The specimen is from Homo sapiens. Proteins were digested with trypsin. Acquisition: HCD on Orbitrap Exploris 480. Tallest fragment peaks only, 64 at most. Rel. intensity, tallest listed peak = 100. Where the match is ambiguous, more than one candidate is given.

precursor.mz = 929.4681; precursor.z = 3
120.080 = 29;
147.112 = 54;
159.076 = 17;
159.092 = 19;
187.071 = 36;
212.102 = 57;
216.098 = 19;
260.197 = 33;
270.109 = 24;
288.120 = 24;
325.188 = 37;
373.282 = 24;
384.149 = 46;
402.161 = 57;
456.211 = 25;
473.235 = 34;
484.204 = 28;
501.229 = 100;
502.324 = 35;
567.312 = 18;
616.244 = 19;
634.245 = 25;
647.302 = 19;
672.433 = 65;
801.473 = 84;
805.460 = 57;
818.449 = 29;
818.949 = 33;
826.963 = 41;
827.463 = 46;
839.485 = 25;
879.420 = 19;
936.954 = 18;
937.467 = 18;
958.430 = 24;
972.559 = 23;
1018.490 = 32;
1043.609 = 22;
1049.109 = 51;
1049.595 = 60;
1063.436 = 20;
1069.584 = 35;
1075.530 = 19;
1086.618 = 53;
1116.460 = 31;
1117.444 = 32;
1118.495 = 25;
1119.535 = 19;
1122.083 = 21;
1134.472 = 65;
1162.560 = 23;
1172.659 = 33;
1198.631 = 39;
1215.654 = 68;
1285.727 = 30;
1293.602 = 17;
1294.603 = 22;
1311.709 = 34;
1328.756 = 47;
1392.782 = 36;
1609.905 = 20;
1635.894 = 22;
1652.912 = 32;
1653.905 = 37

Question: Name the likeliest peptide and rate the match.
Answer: DATNVGDEGGFAPNILENK(+43.01)EGLELLK (90%)

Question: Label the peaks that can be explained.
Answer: imm. F 120.08, y1+ 147.11, a2+ 159.08, b2+ 187.07, int PN 212.10, int TN 216.10, y2+ 260.20, b3-H2O+ 270.11, b3+ 288.12, int PNI 325.19, y3+ 373.28, b4-H2O+ 384.15, b4+ 402.16, a5+ 473.24, b5-NH3+ 484.20, b5+ 501.23, y4+ 502.32, int PNILE 567.31, y6+ 672.43, y7+ 801.47, y14-NH3++ 818.45, y14-NH3++ M+1 818.95, y14++ 826.96, y14++ M+1 827.46, y8+ 972.56, b11+ 1063.44, y9-NH3+ 1069.58, y9+ 1086.62, b12-H2O+ 1116.46, b12-NH3+ 1117.44, b12+ 1134.47, y10-NH3+ 1198.63, y10+ 1215.65, y11-NH3+ 1311.71, y11+ 1328.76, y14-NH3+ 1635.89, y14+ 1652.91, y14+ M+1 1653.91

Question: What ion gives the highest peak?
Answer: The annotation at m/z 501.229 is b5+, which stands for the first 5 residues (DATNV), charge 1+.